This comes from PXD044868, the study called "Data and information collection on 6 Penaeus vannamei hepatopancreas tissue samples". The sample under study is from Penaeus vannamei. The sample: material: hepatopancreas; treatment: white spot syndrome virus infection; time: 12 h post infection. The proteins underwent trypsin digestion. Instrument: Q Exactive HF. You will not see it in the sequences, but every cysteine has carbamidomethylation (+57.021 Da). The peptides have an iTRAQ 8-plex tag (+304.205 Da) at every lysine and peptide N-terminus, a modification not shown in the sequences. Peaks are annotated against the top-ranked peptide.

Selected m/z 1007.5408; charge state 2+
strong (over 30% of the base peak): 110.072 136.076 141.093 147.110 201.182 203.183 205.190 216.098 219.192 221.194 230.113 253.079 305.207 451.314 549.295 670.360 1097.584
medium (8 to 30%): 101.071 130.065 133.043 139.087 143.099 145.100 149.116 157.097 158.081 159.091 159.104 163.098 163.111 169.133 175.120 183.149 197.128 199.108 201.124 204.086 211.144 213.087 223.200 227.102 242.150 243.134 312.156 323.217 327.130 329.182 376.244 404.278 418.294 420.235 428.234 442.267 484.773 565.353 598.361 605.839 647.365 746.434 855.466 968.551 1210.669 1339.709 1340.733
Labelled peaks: 442.267 (b1+) | 598.361 (b3+) | 855.466 (b5+) | 968.551 (b6+) | 1097.584 (b7+) | 549.295 (b7++) | 1210.669 (b8+) | 605.839 (b8++) | 1339.709 (b9+) | 670.360 (b9++) | 201.124 (y2-H2O+) | 329.182 (y3-H2O+) | 101.071 (imm Q) | 110.072 (imm H)
Possible peptides:
- HGVQELEIELQSQLS [99%]
Modifications: only the fixed ones; Share of listed intensity explained: 27%; Bond coverage: 7 of 14; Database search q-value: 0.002; Observed mass: 2013.067 Da